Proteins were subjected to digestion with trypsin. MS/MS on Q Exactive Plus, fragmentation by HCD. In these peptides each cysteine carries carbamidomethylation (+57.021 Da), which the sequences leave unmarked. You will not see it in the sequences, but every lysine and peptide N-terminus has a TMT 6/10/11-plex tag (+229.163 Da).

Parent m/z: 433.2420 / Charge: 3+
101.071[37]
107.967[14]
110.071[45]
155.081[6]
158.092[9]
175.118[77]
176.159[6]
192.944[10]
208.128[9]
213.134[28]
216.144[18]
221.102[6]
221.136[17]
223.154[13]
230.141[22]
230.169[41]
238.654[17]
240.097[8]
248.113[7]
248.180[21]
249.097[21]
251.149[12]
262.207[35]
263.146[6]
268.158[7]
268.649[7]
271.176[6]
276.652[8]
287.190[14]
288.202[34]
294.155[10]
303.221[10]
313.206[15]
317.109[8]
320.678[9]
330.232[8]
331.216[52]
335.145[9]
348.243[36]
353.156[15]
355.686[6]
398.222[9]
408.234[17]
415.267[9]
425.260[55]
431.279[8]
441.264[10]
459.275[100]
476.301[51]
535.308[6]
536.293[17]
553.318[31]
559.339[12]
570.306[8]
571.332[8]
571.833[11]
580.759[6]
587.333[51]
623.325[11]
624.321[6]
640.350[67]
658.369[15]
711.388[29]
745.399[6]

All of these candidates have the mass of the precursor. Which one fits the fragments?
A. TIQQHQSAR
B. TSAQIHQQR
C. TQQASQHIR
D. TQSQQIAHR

The answer is TQQASQHIR, option C. Matching b and y ions: 2 for A, 2 for B, 13 for C and 3 for D.

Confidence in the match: 99%
Labelled peaks:
175.118  y1
288.202  y2
425.260  y3
213.134  y3²⁺
553.318  y4
640.350  y5
320.678  y5²⁺
711.388  y6
331.216  b1
459.275  b2
587.333  b3
658.369  b4
745.399  b5
158.092  y1-NH3
271.176  y2-NH3
408.234  y3-NH3
535.308  y4-H2O
536.293  y4-NH3
268.649  y4-NH3²⁺
623.325  y5-NH3
441.264  b2-H2O
570.306  b3-NH3
303.221  a1
431.279  a2
559.339  a3
223.154  int. HI-CO
251.149  int. HI
335.145  int. SQH-H2O
353.156  int. SQH
101.071  Imm-Q
110.071  Imm-H
230.169  cleaved tag